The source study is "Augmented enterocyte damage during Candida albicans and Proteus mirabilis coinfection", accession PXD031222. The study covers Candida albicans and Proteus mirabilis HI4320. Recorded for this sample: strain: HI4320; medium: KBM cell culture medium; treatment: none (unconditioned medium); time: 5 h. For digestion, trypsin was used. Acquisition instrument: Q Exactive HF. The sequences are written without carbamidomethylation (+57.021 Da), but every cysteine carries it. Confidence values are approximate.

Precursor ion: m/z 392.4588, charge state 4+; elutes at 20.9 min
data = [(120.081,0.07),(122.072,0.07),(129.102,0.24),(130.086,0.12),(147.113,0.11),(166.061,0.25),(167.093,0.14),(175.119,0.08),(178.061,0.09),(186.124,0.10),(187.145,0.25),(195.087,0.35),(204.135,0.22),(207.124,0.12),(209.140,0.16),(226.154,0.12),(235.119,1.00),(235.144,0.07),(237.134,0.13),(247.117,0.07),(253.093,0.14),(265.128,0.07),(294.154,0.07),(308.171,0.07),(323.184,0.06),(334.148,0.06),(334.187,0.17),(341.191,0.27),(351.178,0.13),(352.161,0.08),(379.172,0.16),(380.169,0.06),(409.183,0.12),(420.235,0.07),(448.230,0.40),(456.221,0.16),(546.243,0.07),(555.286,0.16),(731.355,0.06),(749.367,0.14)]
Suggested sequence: PHVNVGTIGHVDHGK
Estimated confidence: probable
Molecular formula: C68H107N23O20; Calculated mass: 1565.8063 Da; Error: -0.1 ppm; Bonds covered: 9 of 14
Assigned peaks: 129.102: y1-H2O, 130.086: y1-NH3, 147.113: y1, 167.093: int(GH-CO), 186.124: y2-H2O, 195.087: int(GH), 204.135: y2, 207.124: a2, 209.140: int(HV-CO), 235.119: b2, 237.134: int(HV), 253.093: int(DH), 294.154: b6-NH3 2+, 308.171: int(IGH), 323.184: y3-H2O, 334.187: b3, 341.191: y3, 351.178: int(HVN), 352.161: int(HVD), 409.183: int(GHVD), 420.235: a4, 448.230: b4, 456.221: y4, 555.286: y5, 731.355: y7-H2O, 749.367: y7